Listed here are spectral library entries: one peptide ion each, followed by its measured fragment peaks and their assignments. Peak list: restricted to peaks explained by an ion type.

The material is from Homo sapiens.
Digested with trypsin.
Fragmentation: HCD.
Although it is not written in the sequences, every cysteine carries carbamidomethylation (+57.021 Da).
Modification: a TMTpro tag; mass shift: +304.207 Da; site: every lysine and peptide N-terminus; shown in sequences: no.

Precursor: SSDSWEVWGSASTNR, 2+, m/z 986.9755
159.092[27] imm W
175.119[58] y1
305.215[55] cleaved tag
594.308[64] b3
681.339[27] b4
692.332[37] y7
878.409[43] y8
977.480[45] y9
996.460[60] b6
1095.529[45] b7
1106.519[20] y10
1379.632[100] y12
Estimated confidence: 0.99

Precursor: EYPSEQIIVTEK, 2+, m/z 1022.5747
217.082[11] int SE
305.215[22] cleaved tag
406.263[9] a1
434.258[57] b1
442.193[13] int PSEQ
451.321[100] y1
555.277[14] int PSEQI
569.326[17] a2
580.363[16] y2
597.321[49] b2
668.360[8] int PSEQII
681.411[36] y3
780.479[30] y4
781.405[6] b4
893.563[21] y5
910.448[18] b5
1006.647[8] y6
1010.513[5] a6
1038.506[36] b6
1134.708[6] y7
1151.590[31] b7
1264.673[24] b8
1363.743[11] b9
1447.830[13] y10
Estimated confidence: 0.99

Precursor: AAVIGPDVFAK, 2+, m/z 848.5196
120.081[9] imm F
213.087[9] int PD
305.215[38] cleaved tag
348.257[11] a1
376.252[49] b1
419.297[14] a2
447.289[86] b2
451.320[66] y1
518.362[22] a3
522.357[37] y2
546.357[100] b3
631.448[9] a4
659.441[55] b4
669.426[29] y3
716.461[25] b5
768.493[24] y4
928.540[25] b7
980.575[22] y6
1037.594[52] y7
1150.684[22] y8
Estimated confidence: 0.99

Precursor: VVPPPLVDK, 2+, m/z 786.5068
167.117[4] int PP-CO
195.113[6] int PP
305.215[18] cleaved tag
376.288[31] a1
404.283[100] b1
405.248[7] int PPPL
407.264[4] int PPLV
438.280[4] y5²⁺
451.320[32] y1
475.357[11] a2
486.806[27] y6²⁺
503.351[76] b2
504.315[8] int PPPLV
522.290[7] int PPLVD
535.331[12] y7²⁺
566.347[19] y2
600.404[4] b3
619.343[15] int PPPLVD
665.415[14] y3
778.500[5] y4
875.551[34] y5
972.604[48] y6
1051.647[4] y7-H2O
1069.656[75] y7
1168.725[7] y8
Estimated confidence: 0.99

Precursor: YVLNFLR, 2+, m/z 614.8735
112.087[7] imm R-NH3
120.081[100] imm F
136.075[11] imm Y
158.092[13] y1-NH3
175.119[58] y1
271.176[11] y2-NH3
305.215[15] cleaved tag
327.202[7] int VLN
375.202[11] int LNF
418.245[7] y3-NH3
440.284[8] a1
468.278[31] b1
532.286[11] y4-NH3
567.346[34] b2
662.398[9] y5
680.431[20] b3
761.467[7] y6
794.472[39] b4
941.541[10] b5
Estimated confidence: 0.99